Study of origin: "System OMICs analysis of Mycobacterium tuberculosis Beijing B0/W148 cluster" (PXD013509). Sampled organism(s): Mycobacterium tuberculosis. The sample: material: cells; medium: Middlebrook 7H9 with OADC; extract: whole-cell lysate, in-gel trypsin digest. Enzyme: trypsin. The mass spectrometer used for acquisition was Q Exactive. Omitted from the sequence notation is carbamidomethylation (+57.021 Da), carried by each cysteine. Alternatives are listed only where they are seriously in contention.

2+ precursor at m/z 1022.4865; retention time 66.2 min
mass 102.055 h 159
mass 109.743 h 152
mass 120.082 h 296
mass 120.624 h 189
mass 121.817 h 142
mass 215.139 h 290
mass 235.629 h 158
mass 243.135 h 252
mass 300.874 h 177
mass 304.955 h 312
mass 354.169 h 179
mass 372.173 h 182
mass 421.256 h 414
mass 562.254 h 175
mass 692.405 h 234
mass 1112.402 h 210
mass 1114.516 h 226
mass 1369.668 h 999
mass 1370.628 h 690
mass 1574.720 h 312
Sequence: EIEVGFPSASQTDFDFVR [low, 60%]
Neutral mass: 2042.958 Da
Marked peaks: a1 102.055, imm(F) 120.082, a2 215.139, b2 243.135, b3-H2O 354.169, b3 372.173, y3 421.256, y9 1114.516